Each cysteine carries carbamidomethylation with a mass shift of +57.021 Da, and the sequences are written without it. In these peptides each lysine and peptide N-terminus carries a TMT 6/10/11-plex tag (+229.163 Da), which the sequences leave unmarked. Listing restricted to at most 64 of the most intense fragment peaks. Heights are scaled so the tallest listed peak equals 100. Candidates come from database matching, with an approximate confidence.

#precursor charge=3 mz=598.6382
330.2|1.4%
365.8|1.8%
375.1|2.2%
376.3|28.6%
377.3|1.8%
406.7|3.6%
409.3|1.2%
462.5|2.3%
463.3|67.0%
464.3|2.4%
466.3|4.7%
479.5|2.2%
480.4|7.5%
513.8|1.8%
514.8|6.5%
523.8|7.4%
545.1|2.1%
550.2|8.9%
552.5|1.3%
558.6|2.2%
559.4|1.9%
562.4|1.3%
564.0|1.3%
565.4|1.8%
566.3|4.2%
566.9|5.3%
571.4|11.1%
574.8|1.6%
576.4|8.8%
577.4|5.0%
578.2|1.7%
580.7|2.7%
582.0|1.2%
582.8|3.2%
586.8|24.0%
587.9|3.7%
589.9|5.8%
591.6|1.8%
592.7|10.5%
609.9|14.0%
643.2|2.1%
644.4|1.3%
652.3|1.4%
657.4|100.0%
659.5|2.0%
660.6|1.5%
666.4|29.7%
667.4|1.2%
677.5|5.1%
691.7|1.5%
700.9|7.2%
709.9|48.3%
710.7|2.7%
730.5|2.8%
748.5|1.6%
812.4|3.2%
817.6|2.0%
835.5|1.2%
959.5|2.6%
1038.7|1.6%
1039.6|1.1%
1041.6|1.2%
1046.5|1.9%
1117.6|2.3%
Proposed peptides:
1. QCM(+15.99)M(+15.99)FSATLSK	secure, 99%
Modifications: oxidation on M3 and oxidation on M4
Chemical formula: C70[13C]8H130N16[15N]2O23S3
Explained intensity: 76%
Bond coverage: 7 of 10
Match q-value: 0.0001
Organism: Homo sapiens
Observed mass: 1792.893 Da
Residues the ladder does not order: Q1-M4
Peak labels:
375.1 → y5++
376.3 → y1
377.3 → y1 13C
463.3 → y2
464.3 → y2 13C
480.4 → b5++
514.8 → b6-H2O++
523.8 → b6++
550.2 → b7-H2O++
576.4 → y3
592.7 → parent-H2O+++
609.9 → b8++
657.4 → b9-H2O++
666.4 → b9++
677.5 → y4
700.9 → b10-H2O++
709.9 → b10++
730.5 → y5-H2O
748.5 → y5
812.4 → b4
817.6 → y6-H2O
959.5 → b5
1046.5 → b6
1117.6 → b7

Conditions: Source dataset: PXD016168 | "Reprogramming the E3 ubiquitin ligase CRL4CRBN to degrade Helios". The sample material stems from Homo sapiens. Sample conditions: run type: fraction series; strain: Jurkat; material: cells; health: T-cell acute lymphoblastic leukemia cell line; time: 4 hours; tmt channels: vehicle (DMSO) x3, ALV1 1 µM, ALV2 1 µM; fraction: 17. The sample was digested using trypsin. Acquisition: CID on Orbitrap Fusion Lumos. Fragment m/z values are accurate only to about 0.5.